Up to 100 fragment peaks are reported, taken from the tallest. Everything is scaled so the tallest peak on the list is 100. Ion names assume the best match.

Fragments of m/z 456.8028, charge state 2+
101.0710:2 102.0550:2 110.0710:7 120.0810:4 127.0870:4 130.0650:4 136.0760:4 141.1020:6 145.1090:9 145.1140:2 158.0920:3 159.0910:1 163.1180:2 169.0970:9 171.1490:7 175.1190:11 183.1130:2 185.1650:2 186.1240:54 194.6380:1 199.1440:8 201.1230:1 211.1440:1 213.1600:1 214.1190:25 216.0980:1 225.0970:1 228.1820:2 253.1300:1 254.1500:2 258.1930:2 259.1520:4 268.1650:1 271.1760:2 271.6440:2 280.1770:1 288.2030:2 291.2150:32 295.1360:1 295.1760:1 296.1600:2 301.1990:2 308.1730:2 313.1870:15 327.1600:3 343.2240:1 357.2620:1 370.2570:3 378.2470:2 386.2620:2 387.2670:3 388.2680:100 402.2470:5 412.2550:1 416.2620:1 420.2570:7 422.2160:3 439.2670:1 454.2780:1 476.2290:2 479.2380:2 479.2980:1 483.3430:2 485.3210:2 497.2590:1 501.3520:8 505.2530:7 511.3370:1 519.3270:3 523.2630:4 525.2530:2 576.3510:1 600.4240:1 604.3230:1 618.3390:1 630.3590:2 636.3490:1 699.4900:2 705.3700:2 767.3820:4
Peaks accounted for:
y1 +K[iTRAQ4plex]	291.22
y2 +P	388.27
y3 +I	501.35
y4 +V	600.42
y5 +V	699.49
b2 +NV	214.12
b3 +V	313.19
b4 +V	412.26
y2-H2O	370.26
y3-H2O	483.34
b3-H2O	295.18
b3-NH3	296.16
a2	186.12
int VV-CO	171.15
int VI-CO	185.17
int VV	199.14
int IP	211.14
int VI	213.16
whole tag	145.11
Interpretation: NVVVIPK[iTRAQ4plex]
Chance of being right: 95%
Mods: an iTRAQ 4-plex tag on K7
Precursor mass error: -1.7 ppm
Share of listed intensity explained: 63%
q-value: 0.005
Measured neutral mass: 911.591 Da

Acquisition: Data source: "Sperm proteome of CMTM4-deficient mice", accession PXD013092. The biological material was derived from Mus musculus. Sample details: material: sperm; itraq mix: Cmtm4 knockout and wild type. The protease here was trypsin. For these measurements the instrument was Q Exactive.